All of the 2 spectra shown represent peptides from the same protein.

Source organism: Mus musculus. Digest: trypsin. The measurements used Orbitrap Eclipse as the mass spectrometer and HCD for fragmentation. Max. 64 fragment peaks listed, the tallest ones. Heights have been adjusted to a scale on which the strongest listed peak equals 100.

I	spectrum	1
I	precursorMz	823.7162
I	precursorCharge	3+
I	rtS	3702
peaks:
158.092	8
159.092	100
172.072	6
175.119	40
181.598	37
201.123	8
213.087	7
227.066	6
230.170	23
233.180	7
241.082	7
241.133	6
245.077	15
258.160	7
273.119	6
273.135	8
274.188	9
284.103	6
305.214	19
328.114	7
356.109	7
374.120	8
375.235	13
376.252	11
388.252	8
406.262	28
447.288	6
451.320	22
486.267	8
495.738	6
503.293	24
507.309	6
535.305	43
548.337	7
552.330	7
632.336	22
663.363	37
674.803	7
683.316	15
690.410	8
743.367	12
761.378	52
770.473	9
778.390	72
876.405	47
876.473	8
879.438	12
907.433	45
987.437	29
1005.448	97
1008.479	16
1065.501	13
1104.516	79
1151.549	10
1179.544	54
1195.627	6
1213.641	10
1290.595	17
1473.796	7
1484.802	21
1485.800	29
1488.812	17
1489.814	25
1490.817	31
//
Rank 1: (tmtpro)-TEQDETGNWVEDEEQTVR
Certainty: firm, 99%
Explained peaks: 158.092 is y1-NH3, 159.092 is W immonium, 172.072 is int. GN, 175.119 is y1, 201.123 is int. TV, 227.066 is int. DE-H2O, 245.077 is int. DE, 273.119 is int. TGN, 274.188 is y2, 305.214 is whole tag, 356.109 is int. EDE-H2O, 374.120 is int. EDE, 375.235 is y3, 406.262 is b1, 486.267 is y4-NH3, 503.293 is y4, 507.309 is a2, 535.305 is b2, 632.336 is y5, 663.363 is b3, 743.367 is y6-H2O, 761.378 is y6, 778.390 is b4, 876.405 is y7, 879.438 is a5, 907.433 is b5, 987.437 is y8-H2O, 1005.448 is y8, 1008.479 is b6, 1065.501 is b7, 1104.516 is y9, 1151.549 is a8, 1179.544 is b8, 1290.595 is y10

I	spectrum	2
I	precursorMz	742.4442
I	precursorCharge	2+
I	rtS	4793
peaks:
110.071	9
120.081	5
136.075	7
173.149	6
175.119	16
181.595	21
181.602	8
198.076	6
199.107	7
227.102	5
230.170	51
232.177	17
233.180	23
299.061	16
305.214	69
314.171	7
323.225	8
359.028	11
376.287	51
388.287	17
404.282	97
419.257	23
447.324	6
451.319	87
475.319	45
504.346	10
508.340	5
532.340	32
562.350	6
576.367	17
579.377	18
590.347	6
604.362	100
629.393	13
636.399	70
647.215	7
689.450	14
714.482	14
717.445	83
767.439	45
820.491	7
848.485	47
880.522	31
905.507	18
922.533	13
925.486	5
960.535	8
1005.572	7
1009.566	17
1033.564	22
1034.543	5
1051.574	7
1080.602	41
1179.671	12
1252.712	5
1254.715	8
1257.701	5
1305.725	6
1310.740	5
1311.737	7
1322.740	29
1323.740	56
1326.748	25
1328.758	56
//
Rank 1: (tmtpro)-VAELMGQK(tmtpro)
Certainty: firm, 99%
Explained peaks: 305.214 is whole tag, 314.171 is int. AEL, 376.287 is a1, 404.282 is b1, 447.324 is a2, 451.319 is y1, 475.319 is b2, 562.350 is y2-NH3, 576.367 is a3, 579.377 is y2, 604.362 is b3, 636.399 is y3, 689.450 is a4, 717.445 is b4, 767.439 is y4, 820.491 is a5, 848.485 is b5, 880.522 is y5, 905.507 is b6, 1005.572 is a7, 1009.566 is y6, 1033.564 is b7, 1080.602 is y7

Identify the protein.
Dihydropyrimidine dehydrogenase [NADP(+)] (Dpyd, Q8CHR6).

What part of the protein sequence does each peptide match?
TEQDETGNWVEDEEQTVR (411-428), VAELMGQK (868-875).

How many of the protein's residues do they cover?
26 of 1025 amino acid residues (3%).